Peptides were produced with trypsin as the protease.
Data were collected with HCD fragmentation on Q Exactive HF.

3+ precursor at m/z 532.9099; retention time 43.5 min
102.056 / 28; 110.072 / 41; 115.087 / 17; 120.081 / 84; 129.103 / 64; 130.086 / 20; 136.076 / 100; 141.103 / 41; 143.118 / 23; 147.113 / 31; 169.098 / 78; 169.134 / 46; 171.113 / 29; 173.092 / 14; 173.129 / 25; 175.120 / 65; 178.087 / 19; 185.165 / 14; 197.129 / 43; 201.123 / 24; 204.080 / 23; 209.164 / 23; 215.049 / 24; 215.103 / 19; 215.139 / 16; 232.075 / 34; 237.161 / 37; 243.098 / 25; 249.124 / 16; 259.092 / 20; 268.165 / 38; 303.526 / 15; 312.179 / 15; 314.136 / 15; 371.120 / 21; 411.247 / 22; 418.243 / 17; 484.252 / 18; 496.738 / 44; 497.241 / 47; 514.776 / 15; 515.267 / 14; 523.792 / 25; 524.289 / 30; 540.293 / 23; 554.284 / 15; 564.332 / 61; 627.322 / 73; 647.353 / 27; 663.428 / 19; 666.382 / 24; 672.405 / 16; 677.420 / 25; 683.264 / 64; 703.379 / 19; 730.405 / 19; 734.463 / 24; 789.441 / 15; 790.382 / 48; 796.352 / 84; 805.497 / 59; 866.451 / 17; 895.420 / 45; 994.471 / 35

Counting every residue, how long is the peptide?
Peptide length = 13 residues.

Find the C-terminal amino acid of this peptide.
Arginine, symbol R.

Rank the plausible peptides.
AC[+57.0215]EELGFYSEVHR (almost certain)

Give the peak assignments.
y1 (175.120), y2 (312.179), y3 (411.247), y4 (540.293), y5 (627.322), y6 (790.382), y8 (994.471), y9++ (554.284), b2 (232.075), a2 (204.080), imm E (102.056), imm H (110.072), imm F (120.081), imm Y (136.076)

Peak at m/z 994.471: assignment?
The ion y8 gives the peak at m/z 994.471; it corresponds to the last 8 residues (GFYSEVHR), charge 1+.